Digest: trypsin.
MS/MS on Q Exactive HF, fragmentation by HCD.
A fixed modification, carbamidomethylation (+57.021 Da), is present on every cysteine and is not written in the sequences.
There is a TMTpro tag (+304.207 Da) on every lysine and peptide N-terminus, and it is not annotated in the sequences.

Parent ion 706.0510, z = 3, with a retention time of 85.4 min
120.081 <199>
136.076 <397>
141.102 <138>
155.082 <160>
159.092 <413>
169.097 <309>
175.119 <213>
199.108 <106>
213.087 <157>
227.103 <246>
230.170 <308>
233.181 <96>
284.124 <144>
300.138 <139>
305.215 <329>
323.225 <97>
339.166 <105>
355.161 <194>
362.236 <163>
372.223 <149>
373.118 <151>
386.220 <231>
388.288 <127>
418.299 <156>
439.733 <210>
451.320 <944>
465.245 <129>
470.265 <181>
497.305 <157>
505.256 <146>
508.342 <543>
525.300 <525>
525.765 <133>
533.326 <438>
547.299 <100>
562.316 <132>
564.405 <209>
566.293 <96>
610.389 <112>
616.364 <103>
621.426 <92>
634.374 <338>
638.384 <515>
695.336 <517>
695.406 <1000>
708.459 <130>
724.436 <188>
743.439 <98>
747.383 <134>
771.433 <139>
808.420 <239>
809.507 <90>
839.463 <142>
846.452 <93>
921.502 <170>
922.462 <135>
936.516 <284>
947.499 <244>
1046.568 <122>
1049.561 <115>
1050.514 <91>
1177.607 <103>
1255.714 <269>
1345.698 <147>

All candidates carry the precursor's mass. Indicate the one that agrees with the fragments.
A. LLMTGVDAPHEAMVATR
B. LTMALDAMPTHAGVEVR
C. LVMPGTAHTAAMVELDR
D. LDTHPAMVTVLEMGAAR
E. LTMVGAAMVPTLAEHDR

D
Matched b and y fragment ions: 2 for A, 2 for B, 2 for C, 14 for D and 2 for E.

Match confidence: highly likely
Peak identities: 533.326 [b2], 634.374 [b3], 305.215 [cleaved tag], 947.499 [y9], 386.220 [b4 2+], 175.119 [y1], 470.265 [b6 2+], 418.299 [b1], 1345.698 [y13], 505.256 [y5], 300.138 [int PAM], 771.433 [b4], 747.383 [y7], 465.245 [y9-H2O 2+], 1046.568 [y10], 616.364 [b3-H2O], 1177.607 [y11], 743.439 [a4], 846.452 [y8]
Likely also present: CTELNQAWTSLGK, 3+, precursor 706.05. Ions: 451.320 [y1], 508.342 [y2], 566.293 [b2], 621.426 [y3], 695.336 [b3], 708.459 [y4], 808.420 [b4], 809.507 [y5], 922.462 [b5]